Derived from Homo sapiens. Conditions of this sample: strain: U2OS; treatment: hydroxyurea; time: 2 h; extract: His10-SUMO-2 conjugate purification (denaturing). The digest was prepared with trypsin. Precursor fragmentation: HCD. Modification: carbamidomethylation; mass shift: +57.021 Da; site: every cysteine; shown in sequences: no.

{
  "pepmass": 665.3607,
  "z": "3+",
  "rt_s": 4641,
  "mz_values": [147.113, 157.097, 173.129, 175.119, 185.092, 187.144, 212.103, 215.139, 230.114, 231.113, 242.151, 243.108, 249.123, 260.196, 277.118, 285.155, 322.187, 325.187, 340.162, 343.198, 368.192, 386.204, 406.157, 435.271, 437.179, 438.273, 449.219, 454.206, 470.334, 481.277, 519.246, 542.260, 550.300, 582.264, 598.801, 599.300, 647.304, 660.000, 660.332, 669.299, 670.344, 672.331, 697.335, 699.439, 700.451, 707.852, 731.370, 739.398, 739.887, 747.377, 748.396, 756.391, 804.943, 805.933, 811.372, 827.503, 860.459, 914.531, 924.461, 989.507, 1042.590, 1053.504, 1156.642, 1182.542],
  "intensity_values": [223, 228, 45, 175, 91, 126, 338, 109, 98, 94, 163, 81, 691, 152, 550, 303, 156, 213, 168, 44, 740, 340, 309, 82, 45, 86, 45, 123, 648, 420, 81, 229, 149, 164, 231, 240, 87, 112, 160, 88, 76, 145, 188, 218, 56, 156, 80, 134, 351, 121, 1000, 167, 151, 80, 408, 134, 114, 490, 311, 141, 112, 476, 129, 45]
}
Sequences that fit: {"(+43.01)-IQTLPNQNQSQTQPLLK": "99%"}
Bonds covered: 13 of 16; Protein match: Cell division cycle and apoptosis regulator protein 1 (CCAR1, Q8IX12); Species: Homo sapiens
Fragment assignments: y13²⁺ 748.396; b3-H2O 368.192; y4 470.334; y8 914.531; b4-H2O 481.277; y13-NH3²⁺ 739.887; b3 386.204; int PN 212.103; b2 285.155; b1 157.097; y1 147.113; y6 699.439; int LPN 325.187; int PNQ 340.162; int PNQNQ 582.264; y2 260.196; y14²⁺ 804.943; y13-H2O²⁺ 739.398; y7 827.503; y10 1156.642; y3²⁺ 187.144; int PNQN 454.206; y9 1042.590; int TL 215.139; int QT 230.114; int PNQNQS 669.299; int NQ 243.108; int QTL 343.198